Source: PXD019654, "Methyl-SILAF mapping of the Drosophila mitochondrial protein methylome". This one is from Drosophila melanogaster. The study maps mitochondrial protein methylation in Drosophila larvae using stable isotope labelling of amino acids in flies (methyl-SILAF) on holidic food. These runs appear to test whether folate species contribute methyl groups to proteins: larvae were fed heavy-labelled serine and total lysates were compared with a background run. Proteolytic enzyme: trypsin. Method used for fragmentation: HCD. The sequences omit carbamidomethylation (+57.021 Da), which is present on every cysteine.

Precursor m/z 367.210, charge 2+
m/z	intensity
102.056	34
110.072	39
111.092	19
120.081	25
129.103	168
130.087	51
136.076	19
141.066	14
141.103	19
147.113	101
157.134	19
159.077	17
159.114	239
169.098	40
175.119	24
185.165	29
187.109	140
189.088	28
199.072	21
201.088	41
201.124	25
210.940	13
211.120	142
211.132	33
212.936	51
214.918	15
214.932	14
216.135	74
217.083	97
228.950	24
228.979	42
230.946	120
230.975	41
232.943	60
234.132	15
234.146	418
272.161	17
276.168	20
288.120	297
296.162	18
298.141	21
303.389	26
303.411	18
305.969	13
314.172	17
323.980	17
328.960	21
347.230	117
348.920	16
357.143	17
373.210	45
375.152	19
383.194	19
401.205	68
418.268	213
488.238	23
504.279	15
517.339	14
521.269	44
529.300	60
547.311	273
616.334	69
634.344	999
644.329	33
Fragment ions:
147.113: y1+
234.146: y2+
347.230: y3+
418.268: y4+
547.311: y5+
634.344: y6+
187.109: b2+
129.103: y1-H2O+
130.087: y1-NH3+
216.135: y2-H2O+
201.124: y4-NH3++
529.300: y5-H2O+
616.334: y6-H2O+
169.098: b2-H2O+
298.141: b3-H2O+
159.114: a2+
189.088: int SE-CO
199.072: int SE-H2O
201.088: int EA
217.083: int SE
272.161: int AIS
288.120: int SEA
296.162: int EAI-H2O
314.172: int EAI
401.205: int SEAI
102.056: imm. E
Proposed peptides:
1. VSEAISK | high
Modified residues: none
Monoisotopic mass: 732.4018 Da
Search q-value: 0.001
Neutral mass: 732.405 Da
Order taken from the database: none